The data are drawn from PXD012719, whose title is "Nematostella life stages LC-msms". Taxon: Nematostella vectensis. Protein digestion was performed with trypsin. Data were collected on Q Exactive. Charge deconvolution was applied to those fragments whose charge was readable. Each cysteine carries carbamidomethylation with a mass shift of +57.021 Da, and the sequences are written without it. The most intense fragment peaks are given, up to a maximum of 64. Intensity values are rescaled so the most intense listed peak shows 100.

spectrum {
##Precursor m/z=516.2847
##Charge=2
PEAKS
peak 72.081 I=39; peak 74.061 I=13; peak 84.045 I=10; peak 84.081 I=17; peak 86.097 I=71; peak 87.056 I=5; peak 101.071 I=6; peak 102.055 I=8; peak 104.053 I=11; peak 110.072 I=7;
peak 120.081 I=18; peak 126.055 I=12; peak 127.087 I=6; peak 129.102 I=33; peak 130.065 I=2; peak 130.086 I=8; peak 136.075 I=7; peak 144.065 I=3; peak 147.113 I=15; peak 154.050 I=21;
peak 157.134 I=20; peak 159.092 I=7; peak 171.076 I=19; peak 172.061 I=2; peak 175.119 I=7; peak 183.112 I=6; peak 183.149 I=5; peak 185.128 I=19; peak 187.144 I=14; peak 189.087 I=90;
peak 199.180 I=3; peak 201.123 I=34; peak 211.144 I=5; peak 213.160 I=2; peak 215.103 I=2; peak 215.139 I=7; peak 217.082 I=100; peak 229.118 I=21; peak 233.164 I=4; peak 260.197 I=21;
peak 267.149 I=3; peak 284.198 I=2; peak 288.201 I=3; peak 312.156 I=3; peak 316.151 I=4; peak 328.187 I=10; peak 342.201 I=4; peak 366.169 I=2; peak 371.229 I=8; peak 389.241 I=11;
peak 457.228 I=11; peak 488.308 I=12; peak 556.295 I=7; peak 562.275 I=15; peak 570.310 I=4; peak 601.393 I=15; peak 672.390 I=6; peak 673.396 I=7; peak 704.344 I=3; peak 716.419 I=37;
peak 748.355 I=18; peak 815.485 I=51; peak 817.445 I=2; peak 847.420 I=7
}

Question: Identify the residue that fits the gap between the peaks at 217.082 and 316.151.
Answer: Taking the difference yields 99.069, in agreement with valine (V), residue mass 99.068.

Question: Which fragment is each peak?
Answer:
- b2+, 217.082
- a2+, 189.087
- Imm-L/I, 86.097
- y7+, 815.485
- Imm-V, 72.081
- y6+, 716.419
- internal EV-CO, 201.123
- y1-H2O+, 129.102
- y2+, 260.197
- internal EV, 229.118
- Imm-K-NH3, 84.081
- y5+, 601.393
- y1+, 147.113
- y4+, 488.308
- y3+, 389.241
- internal EVDL, 457.228
- internal VDL, 328.187
- Imm-E-H2O, 84.045
- y3-H2O+, 371.229
- y1-NH3+, 130.086
- Imm-E, 102.055
- b3+, 316.151
- internal LVE, 342.201
- internal VD, 215.103
- internal LV, 213.160

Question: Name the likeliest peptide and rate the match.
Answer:
1. SEVDLVEIK, firm, 99%